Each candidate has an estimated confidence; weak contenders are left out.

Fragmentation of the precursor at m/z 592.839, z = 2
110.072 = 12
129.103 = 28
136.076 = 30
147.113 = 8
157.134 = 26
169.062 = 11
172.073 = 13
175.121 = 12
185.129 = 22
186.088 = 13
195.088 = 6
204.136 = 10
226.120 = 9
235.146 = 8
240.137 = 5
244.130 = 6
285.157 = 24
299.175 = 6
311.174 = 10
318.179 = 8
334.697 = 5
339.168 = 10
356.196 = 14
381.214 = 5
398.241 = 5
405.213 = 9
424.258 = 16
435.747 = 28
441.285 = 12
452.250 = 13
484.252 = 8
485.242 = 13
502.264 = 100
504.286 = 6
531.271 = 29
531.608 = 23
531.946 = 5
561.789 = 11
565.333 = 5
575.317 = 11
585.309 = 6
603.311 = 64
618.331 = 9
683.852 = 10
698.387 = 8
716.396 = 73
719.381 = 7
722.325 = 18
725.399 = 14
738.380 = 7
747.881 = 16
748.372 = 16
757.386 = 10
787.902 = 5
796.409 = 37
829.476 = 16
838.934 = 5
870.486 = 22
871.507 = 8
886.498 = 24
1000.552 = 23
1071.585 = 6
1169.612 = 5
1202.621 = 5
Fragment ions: y1 +K = 147.113, y2 +G = 204.136, y3 +N = 318.179, y4 +S = 405.213, y5 +P = 502.264, y6 +T = 603.311, y7 +L = 716.396, y8 +L = 829.476, y9 +G = 886.498, y10 +N = 1000.552, y11 +A = 1071.585, b2 +LA = 185.129, b3 +N = 299.175, b4 +G = 356.196, y1-H2O = 129.103, y5-H2O = 484.252, y5-NH3 = 485.242, y6-H2O = 585.309, y7-H2O = 698.387, b4-NH3 = 339.168, b5-NH3 = 452.250, b6-NH3 = 565.333, a2 = 157.134, internal NG = 172.073, internal AN = 186.088, internal NGL = 285.157, internal NGLL = 398.241
Top hit: LANGLLTPSNGK
Conf.: 0.99
Could also be: none in contention
Modified residues: none
Formula: C51H89N15O17
Explained intensity: 55%
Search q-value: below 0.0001

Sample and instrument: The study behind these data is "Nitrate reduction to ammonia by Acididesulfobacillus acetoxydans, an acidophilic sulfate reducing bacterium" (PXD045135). The analysed material came from Acididesulfobacillus acetoxydans. The sample: strain: DSM 29876; material: cells; medium: anoxic basal medium with glycerol and yeast extract; time: mid-exponential phase; treatment: nitrate as electron acceptor (20 mM nitrate). The proteins were cleaved with trypsin. Which instrument and fragmentation? Orbitrap Exploris 480 and HCD.